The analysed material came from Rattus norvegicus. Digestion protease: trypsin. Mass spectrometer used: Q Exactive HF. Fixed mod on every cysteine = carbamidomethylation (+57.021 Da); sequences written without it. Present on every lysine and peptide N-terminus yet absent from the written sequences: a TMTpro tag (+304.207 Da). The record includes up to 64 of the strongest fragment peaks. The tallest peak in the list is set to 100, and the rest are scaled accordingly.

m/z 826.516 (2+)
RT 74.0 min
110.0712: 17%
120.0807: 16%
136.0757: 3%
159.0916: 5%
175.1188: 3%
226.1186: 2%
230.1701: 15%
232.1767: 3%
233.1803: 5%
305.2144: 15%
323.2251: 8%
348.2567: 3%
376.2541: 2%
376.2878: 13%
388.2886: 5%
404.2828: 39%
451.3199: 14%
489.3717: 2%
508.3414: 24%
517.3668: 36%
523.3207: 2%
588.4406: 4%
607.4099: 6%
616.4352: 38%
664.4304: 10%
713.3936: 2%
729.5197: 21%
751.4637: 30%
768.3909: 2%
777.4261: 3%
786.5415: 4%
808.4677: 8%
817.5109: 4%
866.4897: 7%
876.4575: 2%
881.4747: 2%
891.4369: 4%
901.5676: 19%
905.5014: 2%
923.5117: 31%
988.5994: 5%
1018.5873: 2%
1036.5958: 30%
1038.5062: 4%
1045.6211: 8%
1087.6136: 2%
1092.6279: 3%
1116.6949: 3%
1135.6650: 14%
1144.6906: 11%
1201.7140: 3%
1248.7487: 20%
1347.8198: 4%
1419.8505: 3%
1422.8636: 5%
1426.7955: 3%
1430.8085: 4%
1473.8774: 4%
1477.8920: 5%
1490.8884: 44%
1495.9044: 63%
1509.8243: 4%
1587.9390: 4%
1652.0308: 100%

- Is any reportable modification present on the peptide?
  Negative.

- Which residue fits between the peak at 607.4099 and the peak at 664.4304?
  A difference of 57.0205 is observed; it matches glycine (G), residue mass 57.0215.

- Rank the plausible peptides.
  - VLVLGDSGVGK | almost certain

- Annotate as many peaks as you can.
  y1 = 451.3199; y2 = 508.3414; y3 = 607.4099; y4 = 664.4304; y5 = 751.4637; y6 = 866.4897; y7 = 923.5117; y8 = 1036.5958; y9 = 1135.6650; y10 = 1248.7487; b1 = 404.2828; b2 = 517.3668; b3 = 616.4352; b4 = 729.5197; b5 = 786.5415; b6 = 901.5676; b7 = 988.5994; b8 = 1045.6211; b9 = 1144.6906; b10 = 1201.7140; y7-H2O = 905.5014; y8-H2O = 1018.5873; a1 = 376.2878; a2 = 489.3717; a3 = 588.4406; a9 = 1116.6949; precursor-H2O++ = 817.5109; precursor = 1652.0308; intact tag = 305.2144

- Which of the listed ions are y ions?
  y1, y2, y3, y4, y5, y6, y7, y8, y9 and y10.